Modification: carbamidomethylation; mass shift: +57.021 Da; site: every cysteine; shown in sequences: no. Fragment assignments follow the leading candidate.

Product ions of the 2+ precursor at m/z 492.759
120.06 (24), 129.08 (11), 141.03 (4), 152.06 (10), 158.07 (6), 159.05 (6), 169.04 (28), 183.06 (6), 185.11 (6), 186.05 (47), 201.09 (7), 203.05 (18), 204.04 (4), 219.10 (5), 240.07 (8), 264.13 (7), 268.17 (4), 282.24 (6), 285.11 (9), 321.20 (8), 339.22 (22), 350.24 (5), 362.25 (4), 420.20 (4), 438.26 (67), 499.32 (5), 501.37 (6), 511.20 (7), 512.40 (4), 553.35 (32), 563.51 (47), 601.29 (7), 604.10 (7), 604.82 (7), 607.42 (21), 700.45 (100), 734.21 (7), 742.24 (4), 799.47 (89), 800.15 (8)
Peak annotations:
* 185.11 = y1
* 282.24 = y2
* 339.22 = y3
* 438.26 = y4
* 553.35 = y5
* 700.45 = y6
* 799.47 = y7
* 186.05 = b2
* 285.11 = b3
* 264.13 = y2-H2O
* 321.20 = y3-H2O
* 169.04 = b2-NH3
* 268.17 = b3-NH3
* 158.07 = a2
* 120.06 = imm F
Interpretation: GQVFDVGPR[Label:13C(6)15N(4)], probability 99%
Modified residues: a heavy SILAC label on R9; Molecular formula: C37[13C]6H67N9[15N]4O13; Monoisotopic mass: 983.5064 Da; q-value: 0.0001; Protein's organism: Homo sapiens; Observed mass: 983.503 Da; Order taken from the database: G1-Q2

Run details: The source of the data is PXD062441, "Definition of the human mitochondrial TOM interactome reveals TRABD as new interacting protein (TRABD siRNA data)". Sample from Homo sapiens. The digest was prepared with trypsin. Fragmentation was carried out by HCD, with Orbitrap Ascend as the instrument. Expect fragment mass errors of up to 0.5 m/z.